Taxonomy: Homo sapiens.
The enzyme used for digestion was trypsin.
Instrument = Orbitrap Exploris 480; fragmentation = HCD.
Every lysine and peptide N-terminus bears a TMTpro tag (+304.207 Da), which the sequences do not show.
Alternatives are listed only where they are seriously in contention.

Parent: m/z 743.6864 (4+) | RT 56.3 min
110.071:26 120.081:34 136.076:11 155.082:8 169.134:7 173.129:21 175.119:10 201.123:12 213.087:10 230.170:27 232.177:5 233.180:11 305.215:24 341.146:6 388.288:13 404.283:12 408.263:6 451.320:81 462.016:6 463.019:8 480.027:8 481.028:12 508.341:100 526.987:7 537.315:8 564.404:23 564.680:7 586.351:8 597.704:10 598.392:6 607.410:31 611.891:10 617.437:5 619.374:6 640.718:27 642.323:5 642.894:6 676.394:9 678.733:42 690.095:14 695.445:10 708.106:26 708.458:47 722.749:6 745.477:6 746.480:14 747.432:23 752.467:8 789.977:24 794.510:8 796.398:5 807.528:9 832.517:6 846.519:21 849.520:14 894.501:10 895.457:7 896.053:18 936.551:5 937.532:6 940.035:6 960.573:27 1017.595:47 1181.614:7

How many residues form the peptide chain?
18 residues long.

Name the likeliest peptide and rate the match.
  TLRKDQVELVENMVTVGK (high)

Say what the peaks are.
173.129 int(VT-CO) | 201.123 int(VT) | 305.215 intact tag | 408.263 b5³⁺ | 451.320 y1 | 508.341 y2 | 526.987 b8³⁺ | 564.680 b9³⁺ | 597.704 b10³⁺ | 607.410 y3 | 611.891 b5²⁺ | 640.718 b11³⁺ | 676.394 int(KDQ) | 678.733 b12³⁺ | 708.458 y4 | 789.977 b8²⁺ | 807.528 y5 | 846.519 b9²⁺ | 896.053 b10²⁺ | 960.573 b11²⁺ | 1017.595 b12²⁺